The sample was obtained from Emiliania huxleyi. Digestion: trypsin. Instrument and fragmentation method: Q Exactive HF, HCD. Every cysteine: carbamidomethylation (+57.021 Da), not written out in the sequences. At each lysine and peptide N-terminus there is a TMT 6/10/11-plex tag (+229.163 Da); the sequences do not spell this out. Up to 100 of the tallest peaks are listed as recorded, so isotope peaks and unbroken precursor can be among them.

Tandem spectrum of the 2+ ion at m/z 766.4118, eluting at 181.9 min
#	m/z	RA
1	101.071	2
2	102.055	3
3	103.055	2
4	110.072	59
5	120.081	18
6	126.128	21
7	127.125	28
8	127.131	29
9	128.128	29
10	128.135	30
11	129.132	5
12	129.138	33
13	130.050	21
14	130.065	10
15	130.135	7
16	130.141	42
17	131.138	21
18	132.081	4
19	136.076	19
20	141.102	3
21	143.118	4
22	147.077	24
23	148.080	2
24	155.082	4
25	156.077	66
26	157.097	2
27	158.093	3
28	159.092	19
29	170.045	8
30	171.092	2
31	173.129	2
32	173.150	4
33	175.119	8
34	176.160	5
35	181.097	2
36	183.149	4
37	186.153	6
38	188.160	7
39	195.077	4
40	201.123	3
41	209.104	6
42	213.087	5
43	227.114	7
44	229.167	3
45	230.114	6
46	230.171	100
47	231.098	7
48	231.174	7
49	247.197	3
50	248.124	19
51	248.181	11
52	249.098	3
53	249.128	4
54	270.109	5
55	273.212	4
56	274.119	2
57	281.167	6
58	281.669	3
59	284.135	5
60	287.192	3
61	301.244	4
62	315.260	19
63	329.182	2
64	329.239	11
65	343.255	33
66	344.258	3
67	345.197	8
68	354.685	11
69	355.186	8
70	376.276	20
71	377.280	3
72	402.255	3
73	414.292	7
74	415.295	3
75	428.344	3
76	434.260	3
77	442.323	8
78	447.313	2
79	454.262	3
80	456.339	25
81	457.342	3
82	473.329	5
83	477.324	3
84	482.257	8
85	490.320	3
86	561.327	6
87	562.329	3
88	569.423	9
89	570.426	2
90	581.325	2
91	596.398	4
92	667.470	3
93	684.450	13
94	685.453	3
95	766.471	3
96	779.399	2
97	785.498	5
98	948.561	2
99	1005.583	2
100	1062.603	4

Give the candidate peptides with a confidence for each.
IIIDTYGGWGAH [0.99]

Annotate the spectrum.
110.07  imm. H
126.13  reporter ion
127.13  reporter ion
127.13  reporter ion
128.13  reporter ion
128.14  reporter ion
129.13  reporter ion
129.14  reporter ion
130.14  reporter ion
130.14  reporter ion
131.14  reporter ion
136.08  imm. Y
156.08  y1
159.09  imm. W
209.10  y2-H2O
227.11  y2
230.17  whole tag
231.17  whole tag isotope
284.14  y3
315.26  a1
343.26  b1
344.26  b1 isotope
428.34  a2
456.34  b2
457.34  b2 isotope
569.42  b3
570.43  b3 isotope
684.45  b4
685.45  b4 isotope
785.50  b5
948.56  b6
1005.58  b7
1062.60  b8